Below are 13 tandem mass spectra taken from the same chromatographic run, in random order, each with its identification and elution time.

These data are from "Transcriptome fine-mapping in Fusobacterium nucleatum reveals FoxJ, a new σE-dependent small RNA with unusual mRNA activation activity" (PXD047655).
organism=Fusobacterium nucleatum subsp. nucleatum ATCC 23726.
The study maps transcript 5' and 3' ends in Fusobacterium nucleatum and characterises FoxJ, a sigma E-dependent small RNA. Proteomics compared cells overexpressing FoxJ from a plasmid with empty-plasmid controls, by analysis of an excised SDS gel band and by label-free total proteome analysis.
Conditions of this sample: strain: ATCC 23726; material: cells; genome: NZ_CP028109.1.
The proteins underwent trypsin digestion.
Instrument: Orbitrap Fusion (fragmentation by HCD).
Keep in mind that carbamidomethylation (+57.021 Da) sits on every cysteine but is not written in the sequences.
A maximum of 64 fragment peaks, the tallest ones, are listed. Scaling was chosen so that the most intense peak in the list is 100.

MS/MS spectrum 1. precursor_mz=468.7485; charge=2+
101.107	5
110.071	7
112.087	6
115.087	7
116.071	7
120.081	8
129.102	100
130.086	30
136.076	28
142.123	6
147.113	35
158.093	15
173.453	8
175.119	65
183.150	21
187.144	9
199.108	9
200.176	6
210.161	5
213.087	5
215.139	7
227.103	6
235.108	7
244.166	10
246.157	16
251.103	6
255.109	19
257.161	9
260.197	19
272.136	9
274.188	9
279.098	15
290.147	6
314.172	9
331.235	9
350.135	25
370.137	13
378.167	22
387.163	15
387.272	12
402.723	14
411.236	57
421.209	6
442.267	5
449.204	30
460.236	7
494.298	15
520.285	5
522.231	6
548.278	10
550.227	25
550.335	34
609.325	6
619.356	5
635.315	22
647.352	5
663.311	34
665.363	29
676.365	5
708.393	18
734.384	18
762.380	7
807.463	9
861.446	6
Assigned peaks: [(175.119, "y1"), (274.188, "y2"), (387.272, "y3"), (550.335, "y4"), (665.363, "y5"), (411.236, "y6++"), (272.136, "b2"), (387.163, "b3"), (550.227, "b4"), (663.311, "b5"), (762.380, "b6"), (158.093, "y1-NH3"), (257.161, "y2-NH3"), (647.352, "y5-H2O"), (402.723, "y6-NH3++"), (255.109, "b2-NH3"), (370.137, "b3-NH3"), (522.231, "a4"), (635.315, "a5"), (734.384, "a6"), (460.236, "p-NH3++"), (251.103, "internal DY-CO"), (279.098, "internal DY"), (112.087, "imm(R-NH3)"), (136.076, "imm(Y)")]
Putative peptide: DRDYLVR
Certainty: firm, 99%
Likely also present: KVVDYAIK [z=2] - y1 147.113, y2 260.197, y3 331.235, b4 442.267, y4 494.298, y5 609.325, b6 676.365, y6 708.393, y7 807.463
RT: 43.4 min

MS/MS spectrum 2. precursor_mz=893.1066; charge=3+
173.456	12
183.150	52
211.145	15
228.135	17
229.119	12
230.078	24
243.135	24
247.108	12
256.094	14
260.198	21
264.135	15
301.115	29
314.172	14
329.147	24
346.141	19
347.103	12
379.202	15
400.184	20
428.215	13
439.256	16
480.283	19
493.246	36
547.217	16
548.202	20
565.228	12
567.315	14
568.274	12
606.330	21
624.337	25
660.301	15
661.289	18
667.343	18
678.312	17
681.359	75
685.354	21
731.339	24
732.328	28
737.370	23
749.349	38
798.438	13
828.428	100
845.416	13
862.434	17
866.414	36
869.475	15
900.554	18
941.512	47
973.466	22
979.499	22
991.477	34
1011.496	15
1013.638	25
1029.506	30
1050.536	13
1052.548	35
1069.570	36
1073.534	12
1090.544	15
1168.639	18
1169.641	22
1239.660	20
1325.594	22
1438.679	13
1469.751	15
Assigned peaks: [(379.202, "y3"), (493.246, "y4"), (606.330, "y5"), (737.370, "y6"), (866.414, "y7"), (979.499, "y8"), (1050.536, "y9"), (1325.594, "y11"), (1438.679, "y12"), (685.354, "b8"), (798.438, "b9"), (869.475, "b10"), (1029.506, "b11"), (1073.534, "y19-NH3++"), (568.274, "b7-H2O"), (667.343, "b8-H2O"), (1011.496, "b11-H2O"), (228.135, "internal GAV"), (314.172, "internal AIE"), (347.103, "internal DCA"), (439.256, "internal PIID")]
Putative peptide: LGEGTGAVLACPIIDCAIEMINTMK
Certainty: firm, 98%
RT: 133.4 min

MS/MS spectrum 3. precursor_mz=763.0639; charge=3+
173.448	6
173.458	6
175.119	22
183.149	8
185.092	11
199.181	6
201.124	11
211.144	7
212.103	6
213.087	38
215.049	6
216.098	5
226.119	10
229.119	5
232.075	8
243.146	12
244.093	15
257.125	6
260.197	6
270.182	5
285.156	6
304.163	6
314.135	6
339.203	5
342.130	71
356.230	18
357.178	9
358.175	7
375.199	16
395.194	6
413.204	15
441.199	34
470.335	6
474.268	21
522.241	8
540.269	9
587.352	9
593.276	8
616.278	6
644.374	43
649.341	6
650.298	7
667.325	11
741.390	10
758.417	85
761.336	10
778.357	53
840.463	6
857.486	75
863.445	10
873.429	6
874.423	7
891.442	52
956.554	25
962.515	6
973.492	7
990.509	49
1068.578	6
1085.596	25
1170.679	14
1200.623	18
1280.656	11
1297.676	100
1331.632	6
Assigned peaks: [(175.119, "y1"), (304.163, "y2"), (375.199, "y3"), (474.268, "y4"), (587.352, "y5"), (644.374, "y6"), (758.417, "y7"), (857.486, "y8"), (956.554, "y9"), (1085.596, "y10"), (1200.623, "y11"), (1297.676, "y12"), (649.341, "y12++"), (522.241, "b4"), (593.276, "b5"), (650.298, "b6"), (778.357, "b7"), (891.442, "b8"), (990.509, "b9"), (1331.632, "b12"), (358.175, "y3-NH3"), (741.390, "y7-NH3"), (840.463, "y8-NH3"), (1068.578, "y10-NH3"), (1280.656, "y12-NH3"), (761.336, "b7-NH3"), (873.429, "b8-H2O"), (874.423, "b8-NH3"), (973.492, "b9-NH3"), (863.445, "a8"), (962.515, "a9"), (185.092, "internal PD-CO"), (201.124, "internal EV-CO"), (213.087, "internal PD"), (229.119, "internal EV"), (244.093, "internal DAG"), (257.125, "internal AGQ"), (270.182, "internal GLV"), (285.156, "internal NGL"), (342.130, "internal PDE"), (441.199, "internal VPDE"), (540.269, "internal PDEVV")]
Putative peptide: KFMDAGQLVPDEVVNGLVAER
Certainty: firm, 99%
RT: 105.9 min

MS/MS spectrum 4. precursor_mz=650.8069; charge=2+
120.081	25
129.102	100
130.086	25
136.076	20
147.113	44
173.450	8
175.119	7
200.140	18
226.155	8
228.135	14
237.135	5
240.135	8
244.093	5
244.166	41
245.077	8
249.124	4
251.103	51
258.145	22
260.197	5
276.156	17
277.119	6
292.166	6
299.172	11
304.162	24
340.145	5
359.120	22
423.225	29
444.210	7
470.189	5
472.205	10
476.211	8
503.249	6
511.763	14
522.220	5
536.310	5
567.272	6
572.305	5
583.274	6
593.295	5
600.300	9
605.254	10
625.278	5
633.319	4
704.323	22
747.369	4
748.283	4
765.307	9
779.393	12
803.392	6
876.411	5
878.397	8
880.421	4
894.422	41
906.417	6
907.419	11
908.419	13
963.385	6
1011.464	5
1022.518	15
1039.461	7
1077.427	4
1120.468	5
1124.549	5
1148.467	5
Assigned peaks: [(147.113, "y1"), (276.156, "y2"), (423.225, "y3"), (536.310, "y4"), (779.393, "y6"), (894.422, "y7"), (1022.518, "y8"), (511.763, "y8++"), (593.295, "y9++"), (522.220, "b4"), (765.307, "b6"), (878.397, "b7"), (129.102, "y1-H2O"), (130.086, "y1-NH3"), (258.145, "y2-H2O"), (876.411, "y7-H2O"), (503.249, "y8-NH3++"), (748.283, "b6-NH3"), (251.103, "a2"), (200.140, "internal NI-CO"), (228.135, "internal NI"), (244.093, "internal EN"), (245.077, "internal DE"), (249.124, "internal FE-CO"), (277.119, "internal FE"), (292.166, "internal YK"), (359.120, "internal DEN"), (472.205, "internal DENI"), (120.081, "imm(F)"), (136.076, "imm(Y)")]
Putative peptide: DYKDENIFEK
Certainty: firm, 99%
Likely also present: SSDCRDLENAVVEGDER [z=3] - y1 175.119, y2 304.162, y4 476.211, y5 605.254, y6 704.323, y7 803.392, b8 963.385, b9 1077.427, b10 1148.467
RT: 62.2 min

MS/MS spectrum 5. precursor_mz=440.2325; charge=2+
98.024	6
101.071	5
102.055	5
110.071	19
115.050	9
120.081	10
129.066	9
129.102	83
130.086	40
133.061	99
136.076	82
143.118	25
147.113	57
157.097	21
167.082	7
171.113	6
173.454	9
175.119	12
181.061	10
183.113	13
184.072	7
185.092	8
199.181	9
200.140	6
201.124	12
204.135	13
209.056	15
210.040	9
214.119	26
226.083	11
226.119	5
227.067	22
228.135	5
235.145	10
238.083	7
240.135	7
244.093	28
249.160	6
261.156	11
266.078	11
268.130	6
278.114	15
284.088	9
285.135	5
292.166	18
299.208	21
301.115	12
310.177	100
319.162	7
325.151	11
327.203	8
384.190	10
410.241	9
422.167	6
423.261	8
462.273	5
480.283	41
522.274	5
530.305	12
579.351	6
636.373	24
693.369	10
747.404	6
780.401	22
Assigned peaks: [(147.113, "y1"), (310.177, "y2"), (423.261, "y3"), (480.283, "y4"), (579.351, "y5"), (636.373, "y6"), (244.093, "b2"), (301.115, "b3"), (129.102, "y1-H2O"), (130.086, "y1-NH3"), (292.166, "y2-H2O"), (462.273, "y4-H2O"), (747.404, "y7-NH3"), (226.083, "b2-H2O"), (227.067, "b2-NH3"), (284.088, "b3-NH3"), (214.119, "internal GVG"), (327.203, "internal GVGI"), (101.071, "imm(Q)"), (136.076, "imm(Y)")]
Putative peptide: DQGVGIYK
Certainty: firm, 99%
RT: 45.9 min

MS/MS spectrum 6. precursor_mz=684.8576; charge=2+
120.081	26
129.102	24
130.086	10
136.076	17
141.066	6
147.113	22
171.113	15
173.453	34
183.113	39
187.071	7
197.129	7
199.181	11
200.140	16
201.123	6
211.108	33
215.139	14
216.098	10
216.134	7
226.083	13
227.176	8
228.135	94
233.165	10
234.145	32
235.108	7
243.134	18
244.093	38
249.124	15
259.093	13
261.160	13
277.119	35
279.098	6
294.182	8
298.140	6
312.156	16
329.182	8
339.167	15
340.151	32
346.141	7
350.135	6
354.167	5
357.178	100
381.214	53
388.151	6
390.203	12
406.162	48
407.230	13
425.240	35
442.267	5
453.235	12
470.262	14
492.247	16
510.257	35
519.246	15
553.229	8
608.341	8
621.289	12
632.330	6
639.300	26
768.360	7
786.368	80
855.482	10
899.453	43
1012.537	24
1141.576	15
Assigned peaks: [(147.113, "y1"), (234.145, "y2"), (381.214, "y3"), (510.257, "y4"), (639.300, "y5"), (786.368, "y6"), (899.453, "y7"), (1012.537, "y8"), (1141.576, "y9"), (228.135, "b2"), (357.178, "b3"), (470.262, "b4"), (129.102, "y1-H2O"), (130.086, "y1-NH3"), (216.134, "y2-H2O"), (492.247, "y4-H2O"), (621.289, "y5-H2O"), (768.360, "y6-H2O"), (211.108, "b2-NH3"), (339.167, "b3-H2O"), (340.151, "b3-NH3"), (453.235, "b4-NH3"), (200.140, "a2"), (329.182, "a3"), (442.267, "a4"), (199.181, "internal LI-CO"), (215.139, "internal EL-CO"), (216.098, "internal NE-CO"), (226.083, "internal NE-H2O"), (227.176, "internal LI"), (233.165, "internal IF-CO"), (235.108, "internal FS"), (243.134, "internal EL"), (244.093, "internal NE"), (249.124, "internal FE-CO"), (259.093, "internal EE"), (261.160, "internal IF"), (277.119, "internal FE"), (388.151, "internal FEE-H2O"), (390.203, "internal IFE"), (406.162, "internal FEE"), (519.246, "internal IFEE"), (553.229, "internal FEEF"), (120.081, "imm(F)")]
Putative peptide: LNELIFEEFSK
Certainty: firm, 99%
RT: 105.3 min

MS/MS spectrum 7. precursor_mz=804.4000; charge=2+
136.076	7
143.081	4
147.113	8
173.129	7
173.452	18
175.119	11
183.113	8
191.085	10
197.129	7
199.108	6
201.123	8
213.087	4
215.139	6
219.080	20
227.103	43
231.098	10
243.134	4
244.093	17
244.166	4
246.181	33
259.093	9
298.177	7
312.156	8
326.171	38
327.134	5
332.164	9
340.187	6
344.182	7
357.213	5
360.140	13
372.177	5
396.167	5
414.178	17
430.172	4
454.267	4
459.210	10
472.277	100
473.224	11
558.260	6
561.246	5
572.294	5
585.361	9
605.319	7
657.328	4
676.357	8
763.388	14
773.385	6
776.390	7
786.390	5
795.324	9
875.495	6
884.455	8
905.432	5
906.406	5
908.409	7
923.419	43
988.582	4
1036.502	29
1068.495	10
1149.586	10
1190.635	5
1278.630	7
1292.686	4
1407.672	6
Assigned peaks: [(147.113, "y1"), (605.319, "y5"), (676.357, "y6"), (763.388, "y7"), (923.419, "y8"), (1036.502, "y9"), (1149.586, "y10"), (1278.630, "y11"), (1407.672, "y12"), (201.123, "b2"), (459.210, "b4"), (572.294, "b5"), (183.113, "b2-H2O"), (312.156, "b3-H2O"), (173.129, "a2"), (360.140, "internal TEE"), (372.177, "internal EEL"), (473.224, "internal TEEL")]
Putative peptide: VTEELICSAGMNRK
Certainty: firm, 99%
RT: 59.6 min

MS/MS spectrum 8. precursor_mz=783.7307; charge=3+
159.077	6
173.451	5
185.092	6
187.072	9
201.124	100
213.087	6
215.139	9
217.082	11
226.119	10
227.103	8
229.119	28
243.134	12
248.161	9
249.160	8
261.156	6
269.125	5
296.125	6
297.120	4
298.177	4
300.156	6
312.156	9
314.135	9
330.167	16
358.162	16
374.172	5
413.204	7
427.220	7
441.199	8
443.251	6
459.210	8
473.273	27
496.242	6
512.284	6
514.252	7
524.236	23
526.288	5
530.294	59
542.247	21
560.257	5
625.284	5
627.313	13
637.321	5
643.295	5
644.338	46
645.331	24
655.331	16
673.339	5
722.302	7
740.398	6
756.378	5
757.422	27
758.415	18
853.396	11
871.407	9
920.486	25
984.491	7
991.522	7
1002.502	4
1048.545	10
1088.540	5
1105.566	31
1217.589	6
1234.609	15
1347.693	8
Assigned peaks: [(248.161, "y2"), (473.273, "y4"), (530.294, "y5"), (644.338, "y6"), (757.422, "y7"), (920.486, "y8"), (991.522, "y9"), (1048.545, "y10"), (1105.566, "y11"), (1234.609, "y12"), (1347.693, "y13"), (229.119, "b2"), (358.162, "b3"), (459.210, "b4"), (560.257, "b5"), (673.339, "b6"), (1002.502, "b9"), (512.284, "y5-H2O"), (627.313, "y6-NH3"), (740.398, "y7-NH3"), (1088.540, "y11-NH3"), (1217.589, "y12-NH3"), (441.199, "b4-H2O"), (542.247, "b5-H2O"), (655.331, "b6-H2O"), (871.407, "b8-H2O"), (984.491, "b9-H2O"), (201.124, "a2"), (330.167, "a3"), (159.077, "internal EG-CO"), (187.072, "internal EG"), (215.139, "internal TI"), (217.082, "internal SE"), (226.119, "internal PQ"), (243.134, "internal IE"), (269.125, "internal NGP"), (300.156, "internal LEG"), (443.251, "internal ISEI")]
Putative peptide: DIETTISEILEGGAYINGPQTK
Certainty: firm, 99%
RT: 132.5 min

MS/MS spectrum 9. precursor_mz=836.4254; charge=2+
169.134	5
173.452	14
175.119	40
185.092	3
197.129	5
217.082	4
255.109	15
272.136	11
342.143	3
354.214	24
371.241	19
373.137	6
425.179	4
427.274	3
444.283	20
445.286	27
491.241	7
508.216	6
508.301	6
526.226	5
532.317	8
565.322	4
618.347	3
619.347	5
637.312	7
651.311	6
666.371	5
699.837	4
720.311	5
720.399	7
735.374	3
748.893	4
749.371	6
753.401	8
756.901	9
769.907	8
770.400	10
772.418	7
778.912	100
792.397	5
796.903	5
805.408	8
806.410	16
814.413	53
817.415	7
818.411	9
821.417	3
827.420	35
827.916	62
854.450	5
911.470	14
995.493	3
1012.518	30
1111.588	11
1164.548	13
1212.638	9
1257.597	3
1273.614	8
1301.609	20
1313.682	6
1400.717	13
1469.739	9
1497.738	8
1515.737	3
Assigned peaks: [(175.119, "y1"), (371.241, "y3"), (508.301, "y4"), (565.322, "y5"), (666.371, "y6"), (753.401, "y7"), (854.450, "y8"), (911.470, "y9"), (1012.518, "y10"), (1111.588, "y11"), (1212.638, "y12"), (1313.682, "y13"), (1400.717, "y14"), (778.912, "y15++"), (272.136, "b2"), (1164.548, "b12"), (1301.609, "b13"), (651.311, "b13++"), (699.837, "b14++"), (1497.738, "b15"), (749.371, "b15++"), (354.214, "y3-NH3"), (995.493, "y10-NH3"), (769.907, "y15-H2O++"), (770.400, "y15-NH3++"), (255.109, "b2-NH3"), (342.143, "b3-NH3"), (1273.614, "a13"), (1469.739, "a15"), (827.420, "p-H2O++"), (827.916, "p-NH3++"), (169.134, "internal PV-CO"), (197.129, "internal PV")]
Putative peptide: DRSTTVTGTSTGHPVR
Certainty: firm, 99%
RT: 29.9 min

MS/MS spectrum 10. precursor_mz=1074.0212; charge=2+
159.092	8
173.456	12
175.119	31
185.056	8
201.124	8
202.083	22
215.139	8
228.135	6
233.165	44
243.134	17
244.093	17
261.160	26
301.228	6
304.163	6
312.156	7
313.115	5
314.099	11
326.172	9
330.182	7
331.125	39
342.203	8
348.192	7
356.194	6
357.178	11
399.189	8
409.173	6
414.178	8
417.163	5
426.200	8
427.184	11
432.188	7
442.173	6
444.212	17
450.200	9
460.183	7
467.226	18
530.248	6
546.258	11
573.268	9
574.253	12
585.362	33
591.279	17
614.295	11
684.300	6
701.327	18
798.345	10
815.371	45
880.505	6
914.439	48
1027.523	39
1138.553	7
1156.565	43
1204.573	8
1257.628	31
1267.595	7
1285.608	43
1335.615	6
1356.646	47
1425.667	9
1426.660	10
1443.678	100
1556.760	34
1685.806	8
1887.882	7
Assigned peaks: [(175.119, "y1"), (304.163, "y2"), (467.226, "y3"), (614.295, "y4"), (701.327, "y5"), (815.371, "y6"), (914.439, "y7"), (1027.523, "y8"), (1156.565, "y9"), (1285.608, "y10"), (1356.646, "y11"), (1443.678, "y12"), (1556.760, "y13"), (1685.806, "y14"), (261.160, "b2"), (348.192, "b3"), (591.279, "b5"), (450.200, "y3-NH3"), (684.300, "y5-NH3"), (798.345, "y6-NH3"), (1138.553, "y9-H2O"), (1267.595, "y10-H2O"), (1425.667, "y12-H2O"), (1426.660, "y12-NH3"), (330.182, "b3-H2O"), (573.268, "b5-H2O"), (574.253, "b5-NH3"), (233.165, "a2"), (201.124, "internal LS"), (202.083, "internal SN"), (215.139, "internal EL-CO"), (243.134, "internal EL"), (244.093, "internal NE"), (313.115, "internal SNE-H2O"), (331.125, "internal SNE"), (342.203, "internal EIV"), (357.178, "internal NEL"), (417.163, "internal SAEE"), (444.212, "internal LSNE")]
Putative peptide: FLSNELSAEEIVNSFYER
Certainty: firm, 99%
RT: 120.7 min

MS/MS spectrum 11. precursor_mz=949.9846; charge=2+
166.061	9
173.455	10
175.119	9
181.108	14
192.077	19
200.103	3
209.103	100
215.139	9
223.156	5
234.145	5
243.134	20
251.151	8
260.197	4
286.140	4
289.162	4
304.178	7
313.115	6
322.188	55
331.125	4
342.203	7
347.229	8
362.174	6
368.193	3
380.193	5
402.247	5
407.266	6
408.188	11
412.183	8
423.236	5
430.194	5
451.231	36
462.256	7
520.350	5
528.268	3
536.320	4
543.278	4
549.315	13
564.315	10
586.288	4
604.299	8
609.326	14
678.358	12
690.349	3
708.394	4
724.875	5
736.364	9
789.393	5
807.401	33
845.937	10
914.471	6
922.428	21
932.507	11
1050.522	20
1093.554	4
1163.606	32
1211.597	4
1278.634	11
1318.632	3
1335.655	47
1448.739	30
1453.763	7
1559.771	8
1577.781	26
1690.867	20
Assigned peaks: [(175.119, "y1"), (289.162, "y2"), (402.247, "y3"), (549.315, "y4"), (678.358, "y5"), (807.401, "y6"), (922.428, "y7"), (1050.522, "y8"), (1163.606, "y9"), (1278.634, "y10"), (1335.655, "y11"), (1448.739, "y12"), (724.875, "y12++"), (1577.781, "y13"), (789.393, "y13++"), (1690.867, "y14"), (845.937, "y14++"), (914.471, "y15++"), (209.103, "b2"), (322.188, "b3"), (451.231, "b4"), (564.315, "b5"), (736.364, "b7"), (1318.632, "y11-NH3"), (1559.771, "y13-H2O"), (304.178, "b3-H2O"), (181.108, "a2"), (423.236, "a4"), (536.320, "a5"), (215.139, "internal LE-CO"), (223.156, "internal HL-CO"), (243.134, "internal LE"), (251.151, "internal HL"), (286.140, "internal LGD"), (380.193, "internal HLE")]
Putative peptide: AHLELGDLKDEEFLNR
Certainty: firm, 99%
RT: 84.8 min

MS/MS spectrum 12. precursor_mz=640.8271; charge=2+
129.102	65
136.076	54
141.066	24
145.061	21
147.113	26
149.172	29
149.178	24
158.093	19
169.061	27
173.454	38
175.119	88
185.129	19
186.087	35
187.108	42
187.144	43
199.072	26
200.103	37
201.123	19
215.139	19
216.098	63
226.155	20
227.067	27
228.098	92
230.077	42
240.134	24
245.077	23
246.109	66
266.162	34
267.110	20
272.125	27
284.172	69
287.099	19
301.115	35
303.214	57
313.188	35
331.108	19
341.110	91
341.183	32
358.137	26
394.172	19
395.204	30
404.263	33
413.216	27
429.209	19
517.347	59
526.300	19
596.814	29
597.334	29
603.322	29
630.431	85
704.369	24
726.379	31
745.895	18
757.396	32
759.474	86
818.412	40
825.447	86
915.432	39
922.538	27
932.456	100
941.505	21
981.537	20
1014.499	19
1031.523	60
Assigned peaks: [(175.119, "y1"), (303.214, "y2"), (404.263, "y3"), (517.347, "y4"), (630.431, "y5"), (759.474, "y6"), (922.538, "y7"), (245.077, "b2"), (158.093, "y1-NH3"), (227.067, "b2-H2O"), (341.110, "b3-H2O"), (136.076, "imm(Y)")]
Putative peptide: EDNYELLTKR
Certainty: firm, 99%
Likely also present: ANDGVVEAIEHK [z=2] - y1 147.113, b2 186.087, y2 284.172, b3 301.115, b4 358.137, y3 413.216, y4 526.300, y5 597.334, y6 726.379, y7 825.447, y9 981.537
RT: 58.6 min

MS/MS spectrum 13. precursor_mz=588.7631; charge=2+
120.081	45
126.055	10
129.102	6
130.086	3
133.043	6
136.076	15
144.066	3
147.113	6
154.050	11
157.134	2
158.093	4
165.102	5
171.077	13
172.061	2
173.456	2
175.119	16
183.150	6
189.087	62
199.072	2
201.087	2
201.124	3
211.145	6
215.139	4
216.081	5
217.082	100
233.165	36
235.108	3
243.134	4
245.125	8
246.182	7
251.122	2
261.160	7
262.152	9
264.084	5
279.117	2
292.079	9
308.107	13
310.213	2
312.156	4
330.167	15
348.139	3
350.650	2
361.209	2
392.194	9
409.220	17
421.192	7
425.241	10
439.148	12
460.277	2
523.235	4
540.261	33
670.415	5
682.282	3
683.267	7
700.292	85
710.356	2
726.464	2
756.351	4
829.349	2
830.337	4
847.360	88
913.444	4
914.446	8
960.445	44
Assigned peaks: [(175.119, "y1"), (262.152, "y2"), (409.220, "y3"), (540.261, "y4"), (700.292, "y5"), (350.650, "y5++"), (847.360, "y6"), (960.445, "y7"), (217.082, "b2"), (330.167, "b3"), (158.093, "y1-NH3"), (245.125, "y2-NH3"), (392.194, "y3-NH3"), (523.235, "y4-NH3"), (682.282, "y5-H2O"), (683.267, "y5-NH3"), (829.349, "y6-H2O"), (830.337, "y6-NH3"), (199.072, "b2-H2O"), (312.156, "b3-H2O"), (189.087, "a2"), (215.139, "internal EL-CO"), (233.165, "internal LF-CO"), (235.108, "internal FS"), (243.134, "internal EL"), (251.122, "internal MF-CO"), (261.160, "internal LF"), (264.084, "internal CM-CO"), (279.117, "internal MF"), (292.079, "internal CM"), (308.107, "internal FC"), (421.192, "internal LFC"), (439.148, "internal FCM"), (120.081, "imm(F)"), (133.043, "imm(C(cam))")]
Putative peptide: SELFCMFSR
Certainty: firm, 99%
RT: 98.8 min